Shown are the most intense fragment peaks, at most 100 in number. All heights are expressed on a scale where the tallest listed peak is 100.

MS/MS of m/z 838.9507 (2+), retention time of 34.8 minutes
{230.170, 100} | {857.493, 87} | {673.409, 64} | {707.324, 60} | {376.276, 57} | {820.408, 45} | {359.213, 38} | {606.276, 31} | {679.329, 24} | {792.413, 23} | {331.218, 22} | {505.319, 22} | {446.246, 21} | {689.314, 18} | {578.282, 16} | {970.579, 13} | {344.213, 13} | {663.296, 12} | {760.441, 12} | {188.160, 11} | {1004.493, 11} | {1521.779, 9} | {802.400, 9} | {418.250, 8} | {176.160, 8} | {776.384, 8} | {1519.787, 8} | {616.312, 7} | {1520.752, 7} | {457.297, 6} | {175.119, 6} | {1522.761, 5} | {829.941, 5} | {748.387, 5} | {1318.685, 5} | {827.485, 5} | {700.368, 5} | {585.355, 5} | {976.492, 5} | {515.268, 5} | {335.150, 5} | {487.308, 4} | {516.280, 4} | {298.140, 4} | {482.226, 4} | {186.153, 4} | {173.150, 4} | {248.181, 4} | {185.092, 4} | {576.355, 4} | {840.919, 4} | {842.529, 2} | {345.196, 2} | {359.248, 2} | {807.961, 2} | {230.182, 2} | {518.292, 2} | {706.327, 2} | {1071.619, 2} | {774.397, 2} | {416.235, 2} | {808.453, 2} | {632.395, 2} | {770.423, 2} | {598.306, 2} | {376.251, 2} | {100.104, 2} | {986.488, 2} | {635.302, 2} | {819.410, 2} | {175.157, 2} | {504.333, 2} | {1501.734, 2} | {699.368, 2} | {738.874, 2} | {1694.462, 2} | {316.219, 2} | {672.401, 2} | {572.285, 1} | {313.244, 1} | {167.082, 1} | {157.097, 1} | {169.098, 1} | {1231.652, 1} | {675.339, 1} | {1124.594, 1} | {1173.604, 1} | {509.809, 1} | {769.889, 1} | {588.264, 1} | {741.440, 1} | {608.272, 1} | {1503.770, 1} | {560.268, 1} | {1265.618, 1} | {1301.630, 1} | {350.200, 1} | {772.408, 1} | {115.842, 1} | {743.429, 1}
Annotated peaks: 376.276 y(1) +K[TMT6plex]; 505.319 y(2) +E; 576.355 y(3) +A; 673.409 y(4) +P; 760.441 y(5) +S; 857.493 y(6) +P; 970.579 y(7) +L; 1071.619 y(8) +T; 1231.652 y(9) +C[Carbamidomethyl]; 1318.685 y(10) +S; 359.213 b(1) +[TMT6plex]-E; 446.246 b(2) +S; 606.276 b(3) +C[Carbamidomethyl]; 707.324 b(4) +T; 820.408 b(5) +L; 1004.493 b(7) +PS; 1301.630 b(10) +PAE; 359.248 y(1)-17; 487.308 y(2)-18; 588.264 b(3)-18; 689.314 b(4)-18; 802.400 b(5)-18; 986.488 b(7)-18; 331.218 a(1); 418.250 a(2); 578.282 a(3); 679.329 a(4); 792.413 a(5); 976.492 a(7); 829.941 p-18^2; 157.097 internal PS-28; 167.082 internal PS-18; 169.098 internal PA; 185.092 internal PS; 298.140 internal PAE; 482.226 internal PSPAE; 230.170 tag ion
Call: [TMT6plex]-ESC[Carbamidomethyl]TLPSPAEK[TMT6plex] - 0.99
Mods: a TMT 6/10/11-plex tag on the N-terminus, carbamidomethylation on C3 and a TMT 6/10/11-plex tag on K11
Cleavages seen: 10 of 10
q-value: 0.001
Observed mass: 1675.887 Da

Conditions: The material is from Mus musculus. The sample: strain: C57BL/6 background; material: tibialis anterior muscle; health: mixed: healthy and Duchenne muscular dystrophy models; time: 16 weeks of age; multiplexed genotypes: wild type, mdx, mdx52 (3 mice each); fraction: IEF fraction 49. Proteins were cut into peptides with trypsin. The measurements used Q Exactive as the mass spectrometer and HCD for fragmentation.